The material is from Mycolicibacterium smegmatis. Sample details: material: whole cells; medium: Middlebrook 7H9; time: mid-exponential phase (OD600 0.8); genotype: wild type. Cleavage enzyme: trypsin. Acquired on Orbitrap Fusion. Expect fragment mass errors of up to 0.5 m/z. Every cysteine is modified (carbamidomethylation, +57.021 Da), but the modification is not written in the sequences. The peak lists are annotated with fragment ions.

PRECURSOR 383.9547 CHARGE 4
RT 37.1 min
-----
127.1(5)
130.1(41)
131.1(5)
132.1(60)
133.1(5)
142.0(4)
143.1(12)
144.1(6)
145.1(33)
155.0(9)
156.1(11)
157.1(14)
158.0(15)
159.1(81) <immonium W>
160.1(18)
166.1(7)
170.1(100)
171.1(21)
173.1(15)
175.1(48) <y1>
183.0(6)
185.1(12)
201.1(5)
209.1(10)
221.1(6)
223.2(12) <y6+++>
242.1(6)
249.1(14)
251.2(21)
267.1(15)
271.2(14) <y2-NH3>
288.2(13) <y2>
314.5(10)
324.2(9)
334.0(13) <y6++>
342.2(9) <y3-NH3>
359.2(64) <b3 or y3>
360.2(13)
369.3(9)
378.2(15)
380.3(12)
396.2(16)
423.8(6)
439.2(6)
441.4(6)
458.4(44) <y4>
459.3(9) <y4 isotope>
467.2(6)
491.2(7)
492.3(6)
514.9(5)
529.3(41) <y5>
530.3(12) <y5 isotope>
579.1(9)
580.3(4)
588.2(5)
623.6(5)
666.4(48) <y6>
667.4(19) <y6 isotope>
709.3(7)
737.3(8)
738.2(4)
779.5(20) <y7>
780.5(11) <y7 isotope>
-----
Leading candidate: WTAEEHLHAVALR - confident
Modifications: none | Elemental formula: C69H105N21O19 | Monoisotopic mass: 1531.7896 Da | Intensity explained: 41% | Bond coverage: 6 of 12 | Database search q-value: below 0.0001 | Protein: Acyl-acyl-carrier protein desaturase DesA2 (desA2, I7GF12) | Protein positions: 103-115 | Residues the ladder does not order: W1-H6, V10-A11